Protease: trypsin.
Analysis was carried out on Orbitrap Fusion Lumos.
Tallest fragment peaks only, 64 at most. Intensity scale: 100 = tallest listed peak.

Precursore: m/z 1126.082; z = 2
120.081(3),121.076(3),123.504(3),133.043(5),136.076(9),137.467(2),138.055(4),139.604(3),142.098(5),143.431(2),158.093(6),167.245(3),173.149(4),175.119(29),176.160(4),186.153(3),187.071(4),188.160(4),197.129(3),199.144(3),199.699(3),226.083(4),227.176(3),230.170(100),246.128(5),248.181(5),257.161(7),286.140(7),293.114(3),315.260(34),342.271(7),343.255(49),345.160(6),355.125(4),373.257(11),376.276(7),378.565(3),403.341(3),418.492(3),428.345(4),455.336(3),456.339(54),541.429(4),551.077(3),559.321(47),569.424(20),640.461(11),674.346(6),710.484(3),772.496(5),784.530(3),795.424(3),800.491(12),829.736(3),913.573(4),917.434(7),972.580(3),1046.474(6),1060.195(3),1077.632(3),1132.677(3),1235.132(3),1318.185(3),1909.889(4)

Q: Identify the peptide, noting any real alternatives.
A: (tmt)-ILIAC(cam)LYEENEDGEVVR
Confidence in the match: confident

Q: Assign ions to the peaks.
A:
133.043	imm C(cam)
136.076	imm Y
158.093	y1-NH3
175.119	y1
187.071	internal GE
199.144	internal VV
227.176	internal LI
230.170	whole tag
257.161	y2-NH3
286.140	internal GEV
293.114	internal YE
315.260	a1
343.255	b1
345.160	internal IAC(cam)
373.257	y3
428.345	a2
456.339	b2
541.429	a3
559.321	y5
569.424	b3
640.461	b4
674.346	y6
772.496	a5
800.491	b5
913.573	b6
917.434	y8
1046.474	y9